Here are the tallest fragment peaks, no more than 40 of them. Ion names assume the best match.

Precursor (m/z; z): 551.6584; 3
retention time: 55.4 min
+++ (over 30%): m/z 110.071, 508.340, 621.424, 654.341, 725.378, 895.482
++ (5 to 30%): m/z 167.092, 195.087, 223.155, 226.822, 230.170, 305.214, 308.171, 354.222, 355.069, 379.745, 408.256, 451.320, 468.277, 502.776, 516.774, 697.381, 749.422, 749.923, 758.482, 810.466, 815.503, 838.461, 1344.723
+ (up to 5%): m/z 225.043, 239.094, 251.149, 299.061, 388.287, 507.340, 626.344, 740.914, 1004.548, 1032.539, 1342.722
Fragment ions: {"110.071": "immonium H", "167.092": "internal HG-CO", "195.087": "internal HG", "305.214": "cleaved tag", "308.171": "internal VAH", "379.745": "y4 2+", "451.320": "y1", "516.774": "b6 2+", "621.424": "y3", "697.381": "a3", "725.378": "b3", "758.482": "y4", "895.482": "b5", "1004.548": "a6", "1032.539": "b6"}
Match: (tmtpro)-EQYVAHGLK(tmtpro)
Estimated probability: 75%
Other candidates: (tmtpro)-EQYVAHLGK(tmtpro) (confidence 20%)
These differ by one swap of neighbours.
Observed mass: 1651.953 Da

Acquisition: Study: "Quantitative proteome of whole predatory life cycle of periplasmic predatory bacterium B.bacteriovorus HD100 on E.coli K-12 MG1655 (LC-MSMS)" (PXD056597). The biological material was derived from Bdellovibrio bacteriovorus HD100. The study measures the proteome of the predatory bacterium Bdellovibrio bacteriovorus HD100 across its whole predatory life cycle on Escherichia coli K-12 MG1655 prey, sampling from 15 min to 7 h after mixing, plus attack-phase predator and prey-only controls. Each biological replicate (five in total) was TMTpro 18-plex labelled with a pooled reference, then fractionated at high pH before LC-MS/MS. The sample: strain: HD100 and K-12 MG1655; material: cell pellet; genotype: wild type; medium: Ca/HEPES buffer. Protein cleavage by trypsin. What were the spectra measured on? Orbitrap Fusion Lumos.